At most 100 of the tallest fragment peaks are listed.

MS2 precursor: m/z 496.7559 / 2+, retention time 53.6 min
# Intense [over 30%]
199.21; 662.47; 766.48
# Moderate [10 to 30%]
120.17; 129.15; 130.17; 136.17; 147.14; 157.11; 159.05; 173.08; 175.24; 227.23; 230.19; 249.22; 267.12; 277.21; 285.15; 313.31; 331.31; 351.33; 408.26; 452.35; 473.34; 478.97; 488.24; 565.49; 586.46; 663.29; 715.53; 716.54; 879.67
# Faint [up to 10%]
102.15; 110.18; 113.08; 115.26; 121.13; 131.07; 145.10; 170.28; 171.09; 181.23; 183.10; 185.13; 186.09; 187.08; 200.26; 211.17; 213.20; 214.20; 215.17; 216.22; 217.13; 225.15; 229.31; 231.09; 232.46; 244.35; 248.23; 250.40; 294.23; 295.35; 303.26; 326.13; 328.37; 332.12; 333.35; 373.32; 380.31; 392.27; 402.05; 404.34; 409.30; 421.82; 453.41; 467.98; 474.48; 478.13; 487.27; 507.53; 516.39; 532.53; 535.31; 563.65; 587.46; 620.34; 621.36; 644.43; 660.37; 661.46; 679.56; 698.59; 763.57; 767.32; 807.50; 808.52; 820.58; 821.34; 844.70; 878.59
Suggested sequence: DGGTPLTGFK
Probability: 0.99
Modifications: none; Chemical formula: C44H69N11O15; Bonds covered: 8 of 9; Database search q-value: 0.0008; Source protein: DNA topoisomerase (ATP-hydrolyzing) (DR_0906, Q9RVW5); Protein positions: 296-305; Species: Deinococcus radiodurans; Residues the ladder does not order: D1-G2
Annotation: 662.47 = y6; 120.17 = imm. F; 230.19 = b3; 331.31 = b4; 452.35 = y4; 147.14 = y1; 351.33 = y3; 173.08 = b2; 663.29 = y6 iso1; 129.15 = y1-18; 565.49 = y5; 277.21 = y2-17; 303.26 = a4; 763.57 = y7; 820.58 = y8; 145.10 = a2; 294.23 = y2; 644.43 = y6-18

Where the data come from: This one is from Deinococcus radiodurans R1 = ATCC 13939 = DSM 20539. The sample: strain: R1 (ATCC 13939); material: whole-cell lysate; genotype: wild type; treatment: 8-oxoG-modified RNA bait; medium: TGY; time: harvested at OD600 0.8; extract: RNA affinity pull-down eluate. The protein sample was treated with trypsin for digestion. Fragmentation by HCD. Fragment m/z values are accurate only to about 0.5.